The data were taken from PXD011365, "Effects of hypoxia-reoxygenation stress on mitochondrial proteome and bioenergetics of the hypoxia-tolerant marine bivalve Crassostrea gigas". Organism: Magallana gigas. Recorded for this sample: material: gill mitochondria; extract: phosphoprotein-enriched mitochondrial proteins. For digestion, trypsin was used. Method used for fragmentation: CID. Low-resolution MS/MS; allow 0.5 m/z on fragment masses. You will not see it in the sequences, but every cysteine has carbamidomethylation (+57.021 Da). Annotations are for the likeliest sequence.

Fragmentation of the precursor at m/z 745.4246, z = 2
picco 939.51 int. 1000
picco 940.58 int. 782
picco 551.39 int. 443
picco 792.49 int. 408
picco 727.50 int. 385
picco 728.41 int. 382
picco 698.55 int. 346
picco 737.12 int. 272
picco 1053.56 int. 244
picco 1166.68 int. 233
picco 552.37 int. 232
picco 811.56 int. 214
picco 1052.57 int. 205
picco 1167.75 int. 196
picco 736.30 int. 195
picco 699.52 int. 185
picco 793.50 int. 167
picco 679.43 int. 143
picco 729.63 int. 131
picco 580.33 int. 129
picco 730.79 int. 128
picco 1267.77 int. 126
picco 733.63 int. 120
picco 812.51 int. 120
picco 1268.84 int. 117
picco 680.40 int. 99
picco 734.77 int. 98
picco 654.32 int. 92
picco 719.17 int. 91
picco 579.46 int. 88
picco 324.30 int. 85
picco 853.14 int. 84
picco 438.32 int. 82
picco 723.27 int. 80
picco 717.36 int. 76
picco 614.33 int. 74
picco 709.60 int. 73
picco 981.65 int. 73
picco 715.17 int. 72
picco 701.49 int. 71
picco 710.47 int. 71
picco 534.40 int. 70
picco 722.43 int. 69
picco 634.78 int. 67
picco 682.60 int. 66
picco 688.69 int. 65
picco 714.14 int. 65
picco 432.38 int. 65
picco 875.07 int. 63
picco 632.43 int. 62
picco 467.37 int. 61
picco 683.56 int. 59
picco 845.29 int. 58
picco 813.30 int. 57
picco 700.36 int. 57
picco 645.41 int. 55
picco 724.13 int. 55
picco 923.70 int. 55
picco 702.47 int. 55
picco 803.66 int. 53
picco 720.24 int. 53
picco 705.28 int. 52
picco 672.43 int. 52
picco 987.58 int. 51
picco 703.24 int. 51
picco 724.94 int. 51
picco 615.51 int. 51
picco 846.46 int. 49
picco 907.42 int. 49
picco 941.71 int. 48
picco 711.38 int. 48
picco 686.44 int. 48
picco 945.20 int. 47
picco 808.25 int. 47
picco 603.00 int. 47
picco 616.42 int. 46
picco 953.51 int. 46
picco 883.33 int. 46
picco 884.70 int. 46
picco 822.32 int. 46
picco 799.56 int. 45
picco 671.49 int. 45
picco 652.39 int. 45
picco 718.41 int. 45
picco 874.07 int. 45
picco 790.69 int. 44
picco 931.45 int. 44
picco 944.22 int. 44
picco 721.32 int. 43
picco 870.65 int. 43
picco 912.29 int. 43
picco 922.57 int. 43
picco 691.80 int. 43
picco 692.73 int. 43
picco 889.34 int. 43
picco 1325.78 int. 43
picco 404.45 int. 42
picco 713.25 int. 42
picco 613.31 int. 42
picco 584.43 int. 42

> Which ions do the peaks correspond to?
y3	324.30
y6	679.43
y7	792.49
y8	939.51
y9	1052.57
b4	438.32
b6	698.55
b7	811.56
b9	1053.56
b10	1166.68
b11	1267.77
b5-17	534.40
b5 or y5	551.39
precursor-18^2	736.30
b6 M+1	699.52
b7 M+1	812.51
b10 M+1	1167.75
b11 M+1	1268.84

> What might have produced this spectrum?
NIPLIFLQNITGF
Estimated confidence: 99%